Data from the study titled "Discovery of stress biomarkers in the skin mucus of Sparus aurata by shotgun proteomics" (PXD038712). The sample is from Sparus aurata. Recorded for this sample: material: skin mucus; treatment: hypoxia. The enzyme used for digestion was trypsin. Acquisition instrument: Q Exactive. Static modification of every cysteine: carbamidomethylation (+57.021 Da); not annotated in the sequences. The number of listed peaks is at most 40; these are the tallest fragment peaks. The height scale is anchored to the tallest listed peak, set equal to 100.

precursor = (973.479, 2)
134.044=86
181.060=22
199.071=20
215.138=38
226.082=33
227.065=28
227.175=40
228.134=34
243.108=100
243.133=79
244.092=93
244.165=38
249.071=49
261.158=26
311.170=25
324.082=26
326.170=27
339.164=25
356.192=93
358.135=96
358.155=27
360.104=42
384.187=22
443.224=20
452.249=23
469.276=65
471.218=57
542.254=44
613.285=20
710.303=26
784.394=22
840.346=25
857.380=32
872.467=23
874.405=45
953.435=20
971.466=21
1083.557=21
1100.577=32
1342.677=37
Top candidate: NENLAANFLLNQLLEDD (99%)
Molecular formula: C84H132N22O31
Share of listed intensity explained: 76%
Source protein: UV excision repair protein RAD23 (RAD23A, A0A671XQR5)
Protein positions: 354-370
Organism: Sparus aurata
Measured neutral mass: 1944.943 Da
Order not fixed by the main ion series: N1-E2, N7-F8, N11-Q12, L13-E15
Fragment ions: 134.044 [y1 +D], 249.071 [y2 +D], 244.092 [b2 +NE], 358.135 [b3 +N], 471.218 [b4 +L], 542.254 [b5 +A], 613.285 [b6 +A], 874.405 [b8 +NF], 1100.577 [b10 +LL], 1342.677 [b12 +NQ], 360.104 [y3-H2O], 226.082 [b2-H2O], 227.065 [b2-NH3], 710.303 [b7-NH3], 857.380 [b8-NH3], 443.224 [a4], 215.138 [int(LE-CO)], 227.175 [int(LL)], 228.134 [int(NL)], 243.108 [int(NQ)], 243.133 [int(LE)], 261.158 [int(FL)], 356.192 [int(LNQ)], 469.276 [int(LLNQ)]